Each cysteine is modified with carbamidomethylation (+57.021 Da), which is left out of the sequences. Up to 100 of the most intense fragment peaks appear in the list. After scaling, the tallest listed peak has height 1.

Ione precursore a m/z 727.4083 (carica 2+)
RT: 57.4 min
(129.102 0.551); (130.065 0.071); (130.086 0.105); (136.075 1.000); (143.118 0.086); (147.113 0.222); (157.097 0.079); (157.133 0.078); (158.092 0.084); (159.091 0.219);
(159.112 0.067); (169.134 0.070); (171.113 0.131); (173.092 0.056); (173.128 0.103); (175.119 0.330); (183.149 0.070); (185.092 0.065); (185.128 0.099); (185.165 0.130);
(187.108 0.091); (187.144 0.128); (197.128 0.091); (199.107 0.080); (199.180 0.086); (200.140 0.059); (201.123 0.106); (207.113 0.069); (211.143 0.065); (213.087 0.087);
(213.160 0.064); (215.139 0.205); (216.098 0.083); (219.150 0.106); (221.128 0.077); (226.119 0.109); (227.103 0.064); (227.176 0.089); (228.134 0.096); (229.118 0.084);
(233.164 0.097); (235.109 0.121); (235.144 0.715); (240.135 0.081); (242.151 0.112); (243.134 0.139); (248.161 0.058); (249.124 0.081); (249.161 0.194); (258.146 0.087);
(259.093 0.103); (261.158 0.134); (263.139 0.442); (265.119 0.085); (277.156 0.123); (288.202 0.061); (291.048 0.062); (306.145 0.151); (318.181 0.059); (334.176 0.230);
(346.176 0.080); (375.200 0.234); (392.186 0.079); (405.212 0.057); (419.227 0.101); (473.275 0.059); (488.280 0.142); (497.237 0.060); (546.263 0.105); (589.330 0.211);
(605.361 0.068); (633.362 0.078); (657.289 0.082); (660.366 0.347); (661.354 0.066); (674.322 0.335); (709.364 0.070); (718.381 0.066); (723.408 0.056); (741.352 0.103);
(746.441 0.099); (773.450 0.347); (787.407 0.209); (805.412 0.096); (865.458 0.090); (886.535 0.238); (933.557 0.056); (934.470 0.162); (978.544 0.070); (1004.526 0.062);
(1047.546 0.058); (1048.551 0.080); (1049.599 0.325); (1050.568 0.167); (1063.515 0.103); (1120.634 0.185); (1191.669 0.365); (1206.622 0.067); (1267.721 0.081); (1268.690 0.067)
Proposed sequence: YVAAYLLATLGGNK
ID confidence: near certain
Lower-ranked matches: none
Formula: C68H108N16O19 | Backbone bonds with an ion: 11 of 13
Marked peaks: y1-H2O (129.102), y1-NH3 (130.086), Y immonium (136.075), y1 (147.113), internal LGG (228.134), a2 (235.144), internal VAA (242.151), y2 (261.158), b2 (263.139), internal AAY (306.145), b3 (334.176), y4 (375.200), b4 (405.212), internal AAYL (419.227), y5 (488.280), y6 (589.330), y7 (660.366), y8 (773.450), y9 (886.535), y10 (1049.599), y11 (1120.634), y12 (1191.669)

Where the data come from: Sample details: organism: Meandrina meandrites; material: coral nubbin (tissue with skeleton). Protease for the digest: trypsin. The instrument in this experiment was Orbitrap Fusion Lumos.